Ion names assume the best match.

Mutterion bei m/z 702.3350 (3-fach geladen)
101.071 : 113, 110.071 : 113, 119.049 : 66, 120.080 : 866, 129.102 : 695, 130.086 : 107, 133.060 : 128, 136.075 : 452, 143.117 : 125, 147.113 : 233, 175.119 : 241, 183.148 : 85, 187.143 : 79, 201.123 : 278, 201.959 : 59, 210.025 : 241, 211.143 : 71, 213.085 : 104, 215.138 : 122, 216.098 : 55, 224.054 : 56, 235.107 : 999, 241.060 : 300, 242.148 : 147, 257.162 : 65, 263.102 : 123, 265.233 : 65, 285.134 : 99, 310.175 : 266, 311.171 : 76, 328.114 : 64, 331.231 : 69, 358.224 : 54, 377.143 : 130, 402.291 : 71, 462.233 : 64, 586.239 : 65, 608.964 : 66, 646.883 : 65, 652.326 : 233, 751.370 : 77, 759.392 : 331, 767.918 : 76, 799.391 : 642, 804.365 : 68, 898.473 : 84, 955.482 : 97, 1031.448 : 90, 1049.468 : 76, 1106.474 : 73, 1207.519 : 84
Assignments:
a2: 235.107
imm(F): 120.080
y1-H2O: 129.102
y6: 799.391
imm(Y): 136.075
y2: 310.175
y5: 652.326
y1: 147.113
internal FND: 377.143
b2: 263.102
imm(H): 110.071
y1-NH3: 130.086
internal HF: 285.134
y8: 955.482
b10-H2O: 1031.448
b12: 1207.519
y7: 898.473
b10: 1049.468
b7: 804.365
Best match: N[Deamidated]FSGLHFTGSTGVFNDIYK
ID confidence: 98%
Modified residues: deamidation on N1
Bonds covered: 9 of 18
Protein: Delta-1-pyrroline-5-carboxylate dehydrogenase, mitochondrial (DDB_G0283293, Q54RA2)

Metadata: Species in the dataset: Dictyostelium discoideum and Salmonella enterica subsp. enterica serovar Typhimurium str. 14028S. Conditions of this sample: fraction: gel slice 5. Digest: trypsin. Recorded with HCD fragmentation (instrument: Q Exactive).